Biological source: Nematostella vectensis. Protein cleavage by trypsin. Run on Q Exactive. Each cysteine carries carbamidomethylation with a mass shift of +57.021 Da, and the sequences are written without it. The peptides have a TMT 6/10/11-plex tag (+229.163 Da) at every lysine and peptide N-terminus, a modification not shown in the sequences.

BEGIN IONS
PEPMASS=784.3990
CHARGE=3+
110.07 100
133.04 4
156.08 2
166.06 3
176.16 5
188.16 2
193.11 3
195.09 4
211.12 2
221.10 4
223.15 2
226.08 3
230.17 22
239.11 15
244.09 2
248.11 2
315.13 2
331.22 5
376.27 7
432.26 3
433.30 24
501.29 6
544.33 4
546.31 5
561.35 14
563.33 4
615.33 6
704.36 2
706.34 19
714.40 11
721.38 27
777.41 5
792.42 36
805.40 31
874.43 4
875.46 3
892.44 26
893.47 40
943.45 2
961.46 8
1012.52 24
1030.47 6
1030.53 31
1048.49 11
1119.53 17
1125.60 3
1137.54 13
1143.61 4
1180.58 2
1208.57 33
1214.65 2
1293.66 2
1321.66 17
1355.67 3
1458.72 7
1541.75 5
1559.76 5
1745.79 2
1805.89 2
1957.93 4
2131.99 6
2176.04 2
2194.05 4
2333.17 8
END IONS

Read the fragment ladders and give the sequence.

Converting the precursor at m/z 784.3990 (3+) to neutral mass gives 2350.175 Da.

Series: y; read from: C-terminus; start: water plus a proton (19.018):
y1 376.27: +357.25 = K(+229.16)
y2 433.30: +57.03 = G
y3 561.35: +128.05 = Q
y4 721.38: +160.03 = C(+57.02)
y5 792.42: +71.04 = A
y6 893.47: +101.05 = T
y7 1030.53: +137.06 = H
y8 1143.61: +113.08 = L/I
y9 1214.65: +71.04 = A
y 1805.89: +591.24 = residues not identified by this step
Whole peptide (MH+) minus the last y ion: 545.29 = possibly C(+57.02) + R, after taking off the terminal +229.16

b series | from N-terminus | start H+ (1.007):
b1 331.22: +330.21 = T with the terminal +229.16
b2 432.26: +101.04 = T
b3 546.31: +114.05 = N
b4 706.34: +160.03 = C(+57.02)
b5 805.40: +99.06 = V
b6 892.44: +87.04 = S
b 1137.54: +245.10 = possibly M + N
b 1208.57: +71.03 = A
b 1321.66: +113.09 = L/I
b 1458.72: +137.06 = H
b 1559.76: +101.04 = T

Together the steps give TTNCVS[gap 245.10]ALHTACQGK, with each open stretch written as its mass. L stands for leucine or isoleucine, which have the same mass.

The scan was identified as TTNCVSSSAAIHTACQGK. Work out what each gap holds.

245.10: SSA, 245.101 by calculation
Whole peptide: calculated 2350.178 Da, measured 2350.175.

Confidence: confident
Ions assigned: y1 +K = 376.27, y2 +G = 433.30, y3 +Q = 561.35, y4 +C = 721.38, y5 +A = 792.42, y6 +T = 893.47, y7 +H = 1030.53, y8 +I = 1143.61, y9 +A = 1214.65, y15 = 1805.89, b1 +T = 331.22, b2 +T = 432.26, b3 +N = 546.31, b4 +C = 706.34, b5 +V = 805.40, b6 +S = 892.44, b9 +SSA = 1137.54, b10 +A = 1208.57, b11 +I = 1321.66, b12 +H = 1458.72, b13 +T = 1559.76, y3-NH3 = 544.33, y4-NH3 = 704.36, y6-H2O = 875.46, y7-H2O = 1012.52, y8-H2O = 1125.60, b6-H2O = 874.43, b7-H2O = 961.46, b8-H2O = 1048.49, b9-H2O = 1119.53, b13-H2O = 1541.75, a5 = 777.41, a10 = 1180.58, a11 = 1293.66, int. HT-CO = 211.12, int. HT-H2O = 221.10, int. HT = 239.11, Imm-H = 110.07, Imm-C(cam) = 133.04, cleaved tag = 230.17